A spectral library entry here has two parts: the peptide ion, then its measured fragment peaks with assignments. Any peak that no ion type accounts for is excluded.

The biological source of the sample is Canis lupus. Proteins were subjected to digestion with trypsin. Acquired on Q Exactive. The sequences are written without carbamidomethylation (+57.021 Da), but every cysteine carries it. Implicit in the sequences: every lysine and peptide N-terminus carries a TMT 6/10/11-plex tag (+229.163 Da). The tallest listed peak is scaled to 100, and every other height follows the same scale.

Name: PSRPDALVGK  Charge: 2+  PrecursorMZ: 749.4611
#1 112.087: 4 <imm. R-NH3>
#2 230.170: 100 <cleaved tag>
#3 376.276: 25 <y1>
#4 397.208: 3 <internal PDAL>
#5 433.297: 24 <y2>
#6 532.366: 9 <y3>
#7 553.331: 6 <b3-NH3>
#8 570.357: 12 <b3>
#9 645.456: 4 <y4>
#10 716.488: 39 <y5>
#11 740.459: 13 <precursor-H2O++>
#12 740.950: 68 <precursor-NH3++>
#13 764.420: 2 <b5-H2O>
#14 765.414: 9 <b5-NH3>
#15 782.436: 53 <b5>
#16 836.449: 2 <b6-NH3>
#17 853.480: 2 <b6>
#18 928.571: 14 <y7>
#19 949.536: 3 <b7-NH3>
#20 966.556: 3 <b7>
#21 1037.632: 5 <a8>
#22 1048.606: 3 <b8-NH3>
#23 1065.621: 5 <b8>
#24 1122.651: 3 <b9>
Confidence: 0.99

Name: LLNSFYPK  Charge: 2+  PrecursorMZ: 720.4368
#1 120.081: 12 <imm. F>
#2 136.076: 17 <imm. Y>
#3 202.082: 1 <internal NS>
#4 228.134: 2 <internal LN>
#5 230.170: 100 <cleaved tag>
#6 297.156: 2 <internal LNS-H2O>
#7 315.166: 2 <internal LNS>
#8 315.260: 21 <a1>
#9 343.254: 36 <b1>
#10 349.151: 2 <internal NSF>
#11 376.276: 26 <y1>
#12 428.343: 4 <a2>
#13 456.338: 16 <b2>
#14 473.328: 76 <y2>
#15 542.387: 2 <a3>
#16 570.381: 15 <b3>
#17 629.419: 4 <a4>
#18 636.392: 13 <y3>
#19 639.407: 2 <b4-H2O>
#20 657.413: 15 <b4>
#21 711.435: 4 <precursor-H2O++>
#22 711.926: 8 <precursor-NH3++>
#23 776.490: 9 <a5>
#24 783.461: 5 <y4>
#25 786.472: 3 <b5-H2O>
#26 804.482: 18 <b5>
#27 870.494: 7 <y5>
#28 939.548: 6 <a6>
#29 950.515: 2 <b6-NH3>
#30 967.542: 17 <b6>
#31 984.535: 8 <y6>
#32 1097.622: 9 <y7>
Confidence: 0.99

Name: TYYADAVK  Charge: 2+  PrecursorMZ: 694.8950
#1 136.076: 9 <imm. Y>
#2 187.071: 1 <internal AD>
#3 230.170: 100 <cleaved tag>
#4 258.109: 2 <internal ADA>
#5 299.139: 3 <internal YY-CO>
#6 303.223: 18 <a1>
#7 327.136: 2 <internal YY>
#8 331.218: 39 <b1>
#9 350.137: 3 <internal YAD>
#10 376.276: 51 <y1>
#11 421.172: 2 <internal YADA>
#12 466.286: 11 <a2>
#13 475.344: 15 <y2>
#14 476.271: 4 <b2-H2O>
#15 494.282: 28 <b2>
#16 513.198: 2 <internal YYAD>
#17 546.381: 53 <y3>
#18 629.348: 8 <a3>
#19 657.346: 19 <b3>
#20 661.409: 15 <y4>
#21 685.890: 8 <precursor-H2O++>
#22 700.391: 3 <a4>
#23 728.381: 11 <b4>
#24 732.446: 20 <y5>
#25 825.395: 1 <b5-H2O>
#26 843.409: 55 <b5>
#27 886.447: 2 <a6>
#28 895.510: 14 <y6>
#29 914.447: 19 <b6>
#30 1013.514: 12 <b7>
#31 1058.575: 14 <y7>
Confidence: 0.99

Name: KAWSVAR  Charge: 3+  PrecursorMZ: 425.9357
#1 112.087: 18 <imm. R-NH3>
#2 157.108: 4 <y1-H2O>
#3 158.092: 30 <y1-NH3>
#4 159.092: 17 <imm. W>
#5 175.119: 89 <y1>
#6 229.129: 17 <y2-NH3>
#7 230.170: 100 <cleaved tag>
#8 246.156: 5 <y2>
#9 294.218: 15 <b1++>
#10 329.737: 17 <b2++>
#11 345.225: 4 <y3>
#12 420.266: 4 <precursor-NH3+++>
#13 422.775: 26 <b3++>
#14 432.259: 11 <y4>
#15 457.286: 9 <b4-H2O++>
#16 466.291: 55 <b4++>
#17 515.826: 29 <b5++>
#18 551.344: 15 <b6++>
#19 618.327: 9 <y5>
#20 689.368: 18 <y6>
Confidence: 0.99

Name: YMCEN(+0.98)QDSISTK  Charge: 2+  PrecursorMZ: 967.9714
#1 136.076: 1 <imm. Y>
#2 230.170: 100 <cleaved tag>
#3 244.092: 3 <internal N(+0.98)Q>
#4 290.081: 1 <internal CE>
#5 292.077: 2 <internal MC>
#6 365.239: 18 <a1>
#7 376.276: 25 <y1>
#8 393.234: 40 <b1>
#9 421.121: 1 <internal MCE>
#10 459.314: 1 <y2-H2O>
#11 477.324: 17 <y2>
#12 496.278: 6 <a2>
#13 524.274: 20 <b2>
#14 546.345: 2 <y3-H2O>
#15 564.356: 32 <y3>
#16 656.310: 6 <a3>
#17 677.438: 6 <y4>
#18 684.304: 10 <b3>
#19 746.459: 1 <y5-H2O>
#20 764.473: 32 <y5>
#21 785.355: 8 <a4>
#22 813.348: 17 <b4>
#23 861.487: 1 <y6-H2O>
#24 879.499: 9 <y6>
#25 928.375: 48 <b5>
#26 958.964: 10 <precursor-H2O++>
#27 989.546: 4 <y7-H2O>
#28 990.539: 7 <y7-NH3>
#29 1007.558: 34 <y7>
#30 1028.443: 1 <a6>
#31 1056.433: 5 <b6>
#32 1104.568: 1 <y8-H2O>
#33 1105.556: 2 <y8-NH3>
#34 1122.589: 13 <y8>
#35 1171.464: 17 <b7>
#36 1230.494: 1 <a8>
#37 1240.473: 2 <b8-H2O>
#38 1251.634: 4 <y9>
#39 1258.497: 7 <b8>
#40 1353.557: 1 <b9-H2O>
#41 1371.579: 5 <b9>
#42 1411.658: 5 <y10>
#43 1458.622: 3 <b10>
#44 1542.703: 6 <y11>
#45 1559.644: 1 <b11>
#46 1560.645: 1 <b11 13C>
Confidence: 0.99

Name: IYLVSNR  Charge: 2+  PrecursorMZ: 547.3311
#1 112.087: 10 <imm. R-NH3>
#2 136.076: 13 <imm. Y>
#3 158.093: 10 <y1-NH3>
#4 175.119: 33 <y1>
#5 230.170: 100 <cleaved tag>
#6 272.134: 6 <y2-NH3>
#7 315.259: 12 <a1>
#8 343.254: 16 <b1>
#9 359.167: 5 <y3-NH3>
#10 376.193: 2 <y3>
#11 475.260: 3 <y4>
#12 478.325: 3 <a2>
#13 506.317: 14 <b2>
#14 538.326: 3 <precursor-H2O++>
#15 538.822: 6 <precursor-NH3++>
#16 588.348: 4 <y5>
#17 619.401: 17 <b3>
#18 718.469: 9 <b4>
#19 751.410: 15 <y6>
#20 805.509: 4 <b5>
Confidence: 0.99